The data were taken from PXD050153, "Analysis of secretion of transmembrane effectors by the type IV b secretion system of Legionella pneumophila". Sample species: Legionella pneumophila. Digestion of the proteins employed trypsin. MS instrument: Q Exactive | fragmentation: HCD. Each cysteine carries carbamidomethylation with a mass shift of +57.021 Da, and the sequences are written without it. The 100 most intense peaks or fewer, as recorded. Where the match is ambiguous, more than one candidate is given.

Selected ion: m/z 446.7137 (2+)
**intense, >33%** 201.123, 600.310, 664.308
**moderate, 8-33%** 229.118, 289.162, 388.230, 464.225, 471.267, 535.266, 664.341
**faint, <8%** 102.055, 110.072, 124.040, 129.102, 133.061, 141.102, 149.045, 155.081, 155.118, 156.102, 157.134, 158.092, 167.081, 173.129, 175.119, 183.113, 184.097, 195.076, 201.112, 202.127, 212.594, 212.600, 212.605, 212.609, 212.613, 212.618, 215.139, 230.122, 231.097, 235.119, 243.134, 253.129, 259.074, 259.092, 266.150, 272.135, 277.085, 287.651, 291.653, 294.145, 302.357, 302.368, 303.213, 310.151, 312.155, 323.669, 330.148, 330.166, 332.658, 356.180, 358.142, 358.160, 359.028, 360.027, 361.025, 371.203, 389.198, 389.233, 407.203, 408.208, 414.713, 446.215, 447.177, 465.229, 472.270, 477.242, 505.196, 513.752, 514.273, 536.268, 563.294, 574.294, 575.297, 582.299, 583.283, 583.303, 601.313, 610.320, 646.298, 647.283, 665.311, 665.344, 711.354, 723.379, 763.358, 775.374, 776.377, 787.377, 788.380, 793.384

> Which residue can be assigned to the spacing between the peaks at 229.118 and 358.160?
The peaks are 129.042 apart, matching glutamate (E) with residue mass 129.043.

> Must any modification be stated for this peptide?
Yes, the peptide is modified: oxidation on M4.

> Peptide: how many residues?
It has 7 residues.

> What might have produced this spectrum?
DIEM(ox)VNR
Assignment confidence: 99%
Alternative assignments: none found

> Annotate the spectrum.
102.055 (immonium E); 158.092 (y1-17); 175.119 (y1); 201.123 (a2); 202.127 (a2 13C); 215.139 (int IE-28); 229.118 (b2); 230.122 (b2 13C); 243.134 (int IE); 259.074 (int EM(ox)-18); 272.135 (y2-17); 277.085 (int EM(ox)); 289.162 (y2); 330.166 (a3); 332.658 (y5^2); 358.160 (b3); 371.203 (y3-17); 388.230 (y3); 389.198 (y6^2); 389.233 (y3 13C); 414.713 (prec-64^2); 471.267 (y4-64); 472.270 (y4-64 13C); 505.196 (b4); 535.266 (y4); 536.268 (y4 13C); 600.310 (y5-64); 601.313 (y5-64 13C); 646.298 (y5-18); 647.283 (y5-17); 664.308 (y5); 665.311 (y5 13C)

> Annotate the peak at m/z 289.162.
Ion: y2. m/z: 289.162. Corresponds to the last 2 residues (NR), charge 1+.

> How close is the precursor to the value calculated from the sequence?
Calculated m/z 446.7133 implies an error of +0.9 ppm.

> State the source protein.
Patatin (I8Y58_002016, A0AAN5R5J2), residues 267 to 273 (other genes whose proteins hold it: 5).